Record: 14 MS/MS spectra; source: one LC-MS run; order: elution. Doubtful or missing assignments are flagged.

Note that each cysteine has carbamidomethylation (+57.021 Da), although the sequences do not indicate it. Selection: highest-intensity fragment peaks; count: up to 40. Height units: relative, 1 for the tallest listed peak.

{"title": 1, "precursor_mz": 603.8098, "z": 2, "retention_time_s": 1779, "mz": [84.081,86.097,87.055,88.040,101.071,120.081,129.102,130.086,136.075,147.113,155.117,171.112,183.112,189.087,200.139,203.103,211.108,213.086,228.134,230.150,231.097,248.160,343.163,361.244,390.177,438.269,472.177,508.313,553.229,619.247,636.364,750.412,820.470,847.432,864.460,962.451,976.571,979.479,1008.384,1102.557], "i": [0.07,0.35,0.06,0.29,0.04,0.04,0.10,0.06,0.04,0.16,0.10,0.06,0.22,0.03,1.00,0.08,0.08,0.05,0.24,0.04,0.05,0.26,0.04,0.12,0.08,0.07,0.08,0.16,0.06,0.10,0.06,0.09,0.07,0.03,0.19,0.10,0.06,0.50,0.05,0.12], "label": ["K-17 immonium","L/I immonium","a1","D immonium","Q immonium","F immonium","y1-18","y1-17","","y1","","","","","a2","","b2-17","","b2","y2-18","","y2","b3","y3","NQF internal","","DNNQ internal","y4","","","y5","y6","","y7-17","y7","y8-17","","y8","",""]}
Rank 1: NLDNNQFITK [99%]
Error: +0.8 ppm | Explained intensity: 79% | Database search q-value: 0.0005 | Protein: Uncharacterized protein (SMACR_05542, A0A8S9A1P9) | Residues: 164-173

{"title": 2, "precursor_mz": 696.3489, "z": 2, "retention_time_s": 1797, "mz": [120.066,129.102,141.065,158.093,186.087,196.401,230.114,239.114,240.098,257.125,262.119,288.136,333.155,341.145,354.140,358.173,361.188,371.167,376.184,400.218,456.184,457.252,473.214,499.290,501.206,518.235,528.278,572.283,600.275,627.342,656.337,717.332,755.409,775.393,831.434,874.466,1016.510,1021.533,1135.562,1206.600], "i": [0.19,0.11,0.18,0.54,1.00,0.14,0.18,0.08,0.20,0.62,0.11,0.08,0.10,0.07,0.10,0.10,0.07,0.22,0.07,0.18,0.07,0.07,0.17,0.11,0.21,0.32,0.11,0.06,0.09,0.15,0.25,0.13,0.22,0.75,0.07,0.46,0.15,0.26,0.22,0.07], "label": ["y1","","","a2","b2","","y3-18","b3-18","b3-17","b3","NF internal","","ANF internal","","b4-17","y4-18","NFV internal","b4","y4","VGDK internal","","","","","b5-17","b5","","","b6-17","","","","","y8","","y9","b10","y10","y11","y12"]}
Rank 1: NAANFVGDKVQGAT [99%]
Error: -0.6 ppm | Explained intensity: 76% | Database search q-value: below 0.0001 | Protein: Glucose-repressible protein (SMACR_02601, A0A8S9A659) | Residues: 6-19

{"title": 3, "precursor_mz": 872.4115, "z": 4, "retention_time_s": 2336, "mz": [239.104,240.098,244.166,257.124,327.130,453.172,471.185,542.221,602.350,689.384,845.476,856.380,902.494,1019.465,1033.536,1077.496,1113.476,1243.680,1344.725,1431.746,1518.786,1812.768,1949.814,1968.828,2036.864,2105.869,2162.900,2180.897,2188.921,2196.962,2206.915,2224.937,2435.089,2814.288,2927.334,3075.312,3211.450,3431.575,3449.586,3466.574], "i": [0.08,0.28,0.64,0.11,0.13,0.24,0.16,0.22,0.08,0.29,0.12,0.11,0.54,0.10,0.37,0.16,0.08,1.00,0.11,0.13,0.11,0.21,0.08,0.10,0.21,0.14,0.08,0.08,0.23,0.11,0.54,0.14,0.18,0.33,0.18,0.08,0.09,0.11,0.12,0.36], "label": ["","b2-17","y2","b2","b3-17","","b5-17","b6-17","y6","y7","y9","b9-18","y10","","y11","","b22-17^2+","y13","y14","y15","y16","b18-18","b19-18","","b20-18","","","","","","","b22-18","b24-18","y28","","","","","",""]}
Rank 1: QQSSGAISDDNSGRDTPNHSSTPLMGGVSGTSIPK with an M+1 precursor [90%]
Explained intensity: 67% | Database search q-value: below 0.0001 | Protein: Uncharacterized protein (SMACR_03783, A0A8S8ZGV5) | Residues: 175-209

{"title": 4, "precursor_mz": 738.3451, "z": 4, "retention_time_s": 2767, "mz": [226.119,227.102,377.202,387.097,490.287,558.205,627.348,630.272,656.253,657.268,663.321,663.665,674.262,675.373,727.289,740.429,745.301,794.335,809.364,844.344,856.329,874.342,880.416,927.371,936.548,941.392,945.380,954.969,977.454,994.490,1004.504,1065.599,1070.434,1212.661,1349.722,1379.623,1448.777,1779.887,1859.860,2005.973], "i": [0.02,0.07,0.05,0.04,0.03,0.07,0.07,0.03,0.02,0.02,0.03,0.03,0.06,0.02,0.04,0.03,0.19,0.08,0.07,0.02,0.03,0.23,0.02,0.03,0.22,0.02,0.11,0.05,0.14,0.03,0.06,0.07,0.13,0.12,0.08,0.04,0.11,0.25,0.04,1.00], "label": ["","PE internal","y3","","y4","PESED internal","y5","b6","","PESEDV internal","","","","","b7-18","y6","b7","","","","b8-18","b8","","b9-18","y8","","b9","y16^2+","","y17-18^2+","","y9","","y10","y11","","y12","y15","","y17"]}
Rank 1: AEKGEDDEAPESEDVHFEPVIHLTEK [99%]
Error: -0.1 ppm | Explained intensity: 78% | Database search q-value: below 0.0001 | Protein: RanBD1 domain-containing protein (SMACR_01879, A0A8S8ZYP0) | Residues: 74-99

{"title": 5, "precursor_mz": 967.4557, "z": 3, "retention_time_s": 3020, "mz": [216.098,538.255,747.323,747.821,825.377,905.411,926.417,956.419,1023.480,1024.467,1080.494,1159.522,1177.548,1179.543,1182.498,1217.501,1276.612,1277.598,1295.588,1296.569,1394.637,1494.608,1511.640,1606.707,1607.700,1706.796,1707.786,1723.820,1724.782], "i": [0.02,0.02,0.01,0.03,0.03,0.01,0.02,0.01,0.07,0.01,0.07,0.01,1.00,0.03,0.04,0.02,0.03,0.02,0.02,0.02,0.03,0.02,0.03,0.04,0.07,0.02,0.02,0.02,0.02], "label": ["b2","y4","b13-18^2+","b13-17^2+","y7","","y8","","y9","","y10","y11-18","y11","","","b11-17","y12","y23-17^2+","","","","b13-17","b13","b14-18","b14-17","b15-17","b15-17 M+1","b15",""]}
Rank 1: QSNPELQHGQDYNLVPGPTGTESFER [90%]
Error: +2.8 ppm | Explained intensity: 89% | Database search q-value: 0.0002 | Protein: Telomeric single stranded DNA binding POT1/Cdc13 domain-containing protein (SMACR_02602, A0A8S9A5N0) | Residues: 466-491

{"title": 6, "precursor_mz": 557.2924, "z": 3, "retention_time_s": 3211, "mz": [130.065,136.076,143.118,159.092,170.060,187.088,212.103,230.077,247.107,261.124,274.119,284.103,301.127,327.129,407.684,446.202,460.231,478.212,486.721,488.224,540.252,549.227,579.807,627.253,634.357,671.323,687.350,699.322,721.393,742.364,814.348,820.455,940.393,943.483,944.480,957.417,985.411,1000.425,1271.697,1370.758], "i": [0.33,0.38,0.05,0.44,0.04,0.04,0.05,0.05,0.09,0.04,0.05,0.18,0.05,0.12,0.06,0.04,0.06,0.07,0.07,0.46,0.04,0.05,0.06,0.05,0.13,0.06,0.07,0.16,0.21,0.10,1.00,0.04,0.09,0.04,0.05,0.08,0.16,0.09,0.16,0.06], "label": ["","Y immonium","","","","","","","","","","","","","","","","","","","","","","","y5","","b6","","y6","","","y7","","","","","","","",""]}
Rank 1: LQGPYQYVSPYVQK [70%]

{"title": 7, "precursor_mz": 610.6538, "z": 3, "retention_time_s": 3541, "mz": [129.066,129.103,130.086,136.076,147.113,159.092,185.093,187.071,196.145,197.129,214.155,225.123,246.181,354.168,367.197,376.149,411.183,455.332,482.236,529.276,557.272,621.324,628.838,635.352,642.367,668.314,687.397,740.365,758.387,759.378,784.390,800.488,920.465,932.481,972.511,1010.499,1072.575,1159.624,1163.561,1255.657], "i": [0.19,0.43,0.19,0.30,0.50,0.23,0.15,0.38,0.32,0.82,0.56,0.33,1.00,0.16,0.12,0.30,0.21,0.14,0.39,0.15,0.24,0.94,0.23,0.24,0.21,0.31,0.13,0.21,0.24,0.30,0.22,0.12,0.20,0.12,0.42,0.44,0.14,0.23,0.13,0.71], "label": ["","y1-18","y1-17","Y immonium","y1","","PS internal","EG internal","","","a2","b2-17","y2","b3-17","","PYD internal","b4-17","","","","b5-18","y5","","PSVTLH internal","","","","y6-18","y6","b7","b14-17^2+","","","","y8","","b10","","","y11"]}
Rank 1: QIEGFPSVTLHPYDVK [90%]
Error: +2.0 ppm | Explained intensity: 65% | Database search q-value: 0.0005 | Protein: D-isomer specific 2-hydroxyacid dehydrogenase NAD-binding domain-containing protein (SMACR_09303, A0A8S8ZUD4) | Residues: 42-57

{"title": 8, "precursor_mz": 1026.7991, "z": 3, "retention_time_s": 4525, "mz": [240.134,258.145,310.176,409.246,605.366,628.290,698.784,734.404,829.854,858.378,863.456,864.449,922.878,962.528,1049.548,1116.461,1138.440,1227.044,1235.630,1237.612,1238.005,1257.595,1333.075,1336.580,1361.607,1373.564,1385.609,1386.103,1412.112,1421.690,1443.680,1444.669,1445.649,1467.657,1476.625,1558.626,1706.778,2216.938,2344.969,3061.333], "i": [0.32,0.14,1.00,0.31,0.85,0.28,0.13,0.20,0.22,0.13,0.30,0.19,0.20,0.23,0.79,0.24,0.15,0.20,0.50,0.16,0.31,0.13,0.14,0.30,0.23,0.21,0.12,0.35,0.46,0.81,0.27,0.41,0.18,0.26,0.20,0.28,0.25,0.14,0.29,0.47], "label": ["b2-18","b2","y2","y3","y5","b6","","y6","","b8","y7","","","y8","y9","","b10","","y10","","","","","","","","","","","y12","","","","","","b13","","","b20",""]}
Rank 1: KETGPDTEEEWAYVGEWSVEEPVVYK with a sodium ion in place of a proton (+21.982 Da) (unlocalised) [90%]
Protein: Calcium-binding protein cnx1 (SMACR_04852, A0A8S8ZU24) | Residues: 79-104

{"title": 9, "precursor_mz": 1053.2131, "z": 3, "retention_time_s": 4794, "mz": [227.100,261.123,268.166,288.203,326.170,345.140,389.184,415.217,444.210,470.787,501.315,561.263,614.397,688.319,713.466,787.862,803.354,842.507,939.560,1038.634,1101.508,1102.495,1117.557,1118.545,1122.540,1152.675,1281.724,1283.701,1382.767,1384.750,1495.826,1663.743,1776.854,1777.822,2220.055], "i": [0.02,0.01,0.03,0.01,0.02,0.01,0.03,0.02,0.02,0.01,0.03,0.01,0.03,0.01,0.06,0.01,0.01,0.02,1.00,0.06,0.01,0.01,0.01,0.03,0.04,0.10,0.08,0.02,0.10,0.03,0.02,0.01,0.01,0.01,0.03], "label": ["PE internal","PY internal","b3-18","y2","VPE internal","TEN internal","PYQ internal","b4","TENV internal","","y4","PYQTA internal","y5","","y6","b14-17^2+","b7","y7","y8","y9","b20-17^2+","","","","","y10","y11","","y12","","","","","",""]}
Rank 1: ATIECLDNGKPYQTALTENVPEVINVLR [90%]
Error: +1.6 ppm | Explained intensity: 87% | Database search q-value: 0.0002 | Protein: aldehyde dehydrogenase (NAD(+)) (SMACR_06449, A0A8S8ZH80) | Residues: 149-176

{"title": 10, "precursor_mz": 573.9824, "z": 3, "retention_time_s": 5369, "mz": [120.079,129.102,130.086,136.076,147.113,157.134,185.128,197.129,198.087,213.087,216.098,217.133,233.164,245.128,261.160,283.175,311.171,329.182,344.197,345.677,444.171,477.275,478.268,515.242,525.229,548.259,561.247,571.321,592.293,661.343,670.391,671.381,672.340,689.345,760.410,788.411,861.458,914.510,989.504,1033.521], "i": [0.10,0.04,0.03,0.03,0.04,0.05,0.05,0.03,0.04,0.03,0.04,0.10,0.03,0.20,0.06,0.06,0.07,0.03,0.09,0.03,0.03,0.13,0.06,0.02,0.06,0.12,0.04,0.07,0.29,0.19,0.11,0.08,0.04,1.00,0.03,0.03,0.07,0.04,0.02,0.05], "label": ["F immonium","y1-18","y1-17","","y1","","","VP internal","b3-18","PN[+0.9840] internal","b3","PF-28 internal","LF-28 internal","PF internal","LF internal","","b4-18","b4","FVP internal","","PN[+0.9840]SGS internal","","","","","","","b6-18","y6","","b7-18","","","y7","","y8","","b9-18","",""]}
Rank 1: GGTILFVPFVPN[+0.9840]SGSVK [90%]
Error: +0.6 ppm | Explained intensity: 68% | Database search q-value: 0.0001 | Protein: Uncharacterized protein (SMACR_04591, A0A8S9A4V3) | Residues: 28-44

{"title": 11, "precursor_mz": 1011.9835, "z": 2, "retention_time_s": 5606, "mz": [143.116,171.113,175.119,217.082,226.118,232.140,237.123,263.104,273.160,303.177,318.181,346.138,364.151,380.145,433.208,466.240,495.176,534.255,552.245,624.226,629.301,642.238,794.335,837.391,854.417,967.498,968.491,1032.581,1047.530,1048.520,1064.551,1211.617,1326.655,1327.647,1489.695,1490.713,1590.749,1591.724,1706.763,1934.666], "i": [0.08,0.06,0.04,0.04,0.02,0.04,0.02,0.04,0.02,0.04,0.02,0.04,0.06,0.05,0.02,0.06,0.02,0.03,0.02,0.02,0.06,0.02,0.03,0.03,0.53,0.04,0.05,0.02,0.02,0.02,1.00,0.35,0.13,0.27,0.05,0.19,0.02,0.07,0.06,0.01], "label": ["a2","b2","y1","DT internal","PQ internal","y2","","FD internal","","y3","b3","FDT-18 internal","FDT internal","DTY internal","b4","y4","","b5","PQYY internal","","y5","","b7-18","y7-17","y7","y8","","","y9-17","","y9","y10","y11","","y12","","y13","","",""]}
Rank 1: GIFDTYDFPLPQYYAGR [99%]
Error: +0.1 ppm | Explained intensity: 79% | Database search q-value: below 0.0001 | Protein: FAD-binding domain-containing protein (SMACR_07304, A0A8S8ZJW4) | Residues: 333-349

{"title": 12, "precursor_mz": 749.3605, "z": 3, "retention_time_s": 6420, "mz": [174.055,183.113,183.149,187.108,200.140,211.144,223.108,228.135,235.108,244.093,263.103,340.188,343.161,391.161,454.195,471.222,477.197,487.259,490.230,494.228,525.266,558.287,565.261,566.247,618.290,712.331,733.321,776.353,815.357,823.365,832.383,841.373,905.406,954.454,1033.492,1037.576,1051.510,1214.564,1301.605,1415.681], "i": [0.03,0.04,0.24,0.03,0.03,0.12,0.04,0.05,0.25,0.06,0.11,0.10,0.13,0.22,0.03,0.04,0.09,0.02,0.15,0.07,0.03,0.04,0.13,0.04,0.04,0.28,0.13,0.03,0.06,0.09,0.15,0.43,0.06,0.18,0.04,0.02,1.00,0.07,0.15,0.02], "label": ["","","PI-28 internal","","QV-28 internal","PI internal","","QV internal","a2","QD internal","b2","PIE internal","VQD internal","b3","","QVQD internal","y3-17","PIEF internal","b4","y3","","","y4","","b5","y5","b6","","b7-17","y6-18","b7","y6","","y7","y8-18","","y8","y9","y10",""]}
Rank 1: DFQVQDVISYPIEFAW[+31.9898]EK [90%]
Error: +0.8 ppm | Explained intensity: 92% | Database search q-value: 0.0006 | Protein: Heat shock protein Hsp88 (SMACR_01721, A0A8S8ZYJ1) | Residues: 389-406

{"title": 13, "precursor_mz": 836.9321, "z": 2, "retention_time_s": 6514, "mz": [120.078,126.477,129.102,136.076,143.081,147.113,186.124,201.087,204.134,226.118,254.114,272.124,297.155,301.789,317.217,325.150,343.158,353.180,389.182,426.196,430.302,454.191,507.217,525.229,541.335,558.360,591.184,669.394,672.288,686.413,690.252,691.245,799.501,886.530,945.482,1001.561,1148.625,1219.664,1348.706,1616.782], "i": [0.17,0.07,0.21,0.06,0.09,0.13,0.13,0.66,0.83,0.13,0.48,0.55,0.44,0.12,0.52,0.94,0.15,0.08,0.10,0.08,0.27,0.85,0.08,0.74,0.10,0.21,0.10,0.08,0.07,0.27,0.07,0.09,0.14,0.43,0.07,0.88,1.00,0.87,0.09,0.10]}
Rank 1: not identified

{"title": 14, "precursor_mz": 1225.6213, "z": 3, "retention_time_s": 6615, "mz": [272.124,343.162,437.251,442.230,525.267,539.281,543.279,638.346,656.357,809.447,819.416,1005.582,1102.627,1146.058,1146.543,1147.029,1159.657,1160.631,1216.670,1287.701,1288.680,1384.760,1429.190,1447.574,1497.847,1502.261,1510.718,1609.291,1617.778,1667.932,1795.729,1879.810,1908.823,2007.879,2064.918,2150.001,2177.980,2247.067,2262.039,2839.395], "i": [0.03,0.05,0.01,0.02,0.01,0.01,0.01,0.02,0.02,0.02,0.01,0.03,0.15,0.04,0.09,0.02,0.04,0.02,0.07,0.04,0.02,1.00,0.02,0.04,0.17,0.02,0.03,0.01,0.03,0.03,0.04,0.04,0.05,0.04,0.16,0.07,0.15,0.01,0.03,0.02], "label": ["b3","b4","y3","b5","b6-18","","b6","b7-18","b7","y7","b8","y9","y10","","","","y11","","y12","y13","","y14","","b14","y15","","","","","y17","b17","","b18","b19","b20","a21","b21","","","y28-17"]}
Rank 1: DVGAVTLYSTTGEDQYGLVGILPAGGPPVTTAVYVR and a potassium ion in place of a proton (+37.956 Da), position not fixed by the fragments [90%]
Protein: APP protein (app, Q50JB7) | Residues: 116-151

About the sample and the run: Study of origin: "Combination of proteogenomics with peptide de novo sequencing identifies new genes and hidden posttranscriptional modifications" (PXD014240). The sample comes from Sordaria macrospora. Peptides were produced with trypsin as the protease.